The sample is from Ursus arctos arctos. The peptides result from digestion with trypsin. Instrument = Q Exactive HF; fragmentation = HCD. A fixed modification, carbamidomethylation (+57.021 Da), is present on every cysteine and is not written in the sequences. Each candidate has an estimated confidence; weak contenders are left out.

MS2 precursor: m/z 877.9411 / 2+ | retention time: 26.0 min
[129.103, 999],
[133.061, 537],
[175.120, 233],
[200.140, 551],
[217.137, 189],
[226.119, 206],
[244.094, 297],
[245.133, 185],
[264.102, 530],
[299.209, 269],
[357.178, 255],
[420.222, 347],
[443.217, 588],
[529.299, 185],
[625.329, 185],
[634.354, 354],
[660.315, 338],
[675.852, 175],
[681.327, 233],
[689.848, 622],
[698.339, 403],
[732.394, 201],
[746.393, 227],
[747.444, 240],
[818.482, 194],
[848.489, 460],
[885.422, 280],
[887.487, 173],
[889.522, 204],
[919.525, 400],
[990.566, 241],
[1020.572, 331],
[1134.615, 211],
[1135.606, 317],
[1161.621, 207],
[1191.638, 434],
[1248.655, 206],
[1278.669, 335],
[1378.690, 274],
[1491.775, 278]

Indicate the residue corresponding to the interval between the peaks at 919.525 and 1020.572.
The two peaks differ by 101.047; this matches threonine (T), residue mass 101.048.

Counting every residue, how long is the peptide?
18 residues in total.

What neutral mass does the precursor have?
By the relation M = (m/z − 1.00728) × 2, M is 1753.868 Da.

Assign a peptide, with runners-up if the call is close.
- FAGSNSGNTATLTISGTR [0.99]

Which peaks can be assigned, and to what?
175.120 is y1 | 420.222 is y4 | 634.354 is y6 | 747.444 is y7 | 848.489 is y8 | 919.525 is y9 | 1020.572 is y10 | 1134.615 is y11 | 1191.638 is y12 | 1278.669 is y13

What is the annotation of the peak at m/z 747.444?
What appears at m/z 747.444 is y7, namely the last 7 residues (LTISGTR), charge 1+.